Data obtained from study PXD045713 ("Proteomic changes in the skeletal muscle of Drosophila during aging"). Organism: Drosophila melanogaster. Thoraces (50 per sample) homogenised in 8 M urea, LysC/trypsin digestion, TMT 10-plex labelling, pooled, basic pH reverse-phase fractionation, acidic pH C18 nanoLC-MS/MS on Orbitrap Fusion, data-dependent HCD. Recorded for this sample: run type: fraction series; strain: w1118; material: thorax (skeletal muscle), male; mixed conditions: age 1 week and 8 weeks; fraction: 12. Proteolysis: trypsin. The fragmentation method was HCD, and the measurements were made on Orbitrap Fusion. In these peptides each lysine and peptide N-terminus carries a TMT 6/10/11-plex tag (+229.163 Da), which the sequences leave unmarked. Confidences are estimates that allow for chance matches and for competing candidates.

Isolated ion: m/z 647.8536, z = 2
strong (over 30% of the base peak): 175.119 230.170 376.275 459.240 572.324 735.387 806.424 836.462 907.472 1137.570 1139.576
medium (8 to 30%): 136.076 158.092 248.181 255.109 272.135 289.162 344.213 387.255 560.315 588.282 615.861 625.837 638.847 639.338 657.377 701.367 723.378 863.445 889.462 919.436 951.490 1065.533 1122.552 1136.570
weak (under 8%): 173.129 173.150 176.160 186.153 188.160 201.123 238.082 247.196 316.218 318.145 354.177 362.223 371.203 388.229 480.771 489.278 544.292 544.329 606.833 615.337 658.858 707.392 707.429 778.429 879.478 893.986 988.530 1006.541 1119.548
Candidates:
* NDIYATVNR: 0.99
Modifications: only the fixed ones; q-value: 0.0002; Species: Drosophila melanogaster; Order taken from the database: none
What each peak is: 136.076 Y immonium, 158.092 y1-NH3, 173.129 internal-TV-CO, 175.119 y1, 201.123 internal-TV, 230.170 tag ion, 272.135 y2-NH3, 289.162 y2, 316.218 a1, 344.213 b1, 371.203 y3-NH3, 388.229 y3, 459.240 b2, 489.278 y4, 544.329 a3, 560.315 y5, 572.324 b3, 638.847 p-H2O^2+, 639.338 p-NH3^2+, 707.392 a4, 723.378 y6, 735.387 b4, 778.429 a5, 806.424 b5, 836.462 y7, 879.478 a6, 889.462 b6-H2O, 907.472 b6, 951.490 y8, 988.530 b7-H2O, 1006.541 b7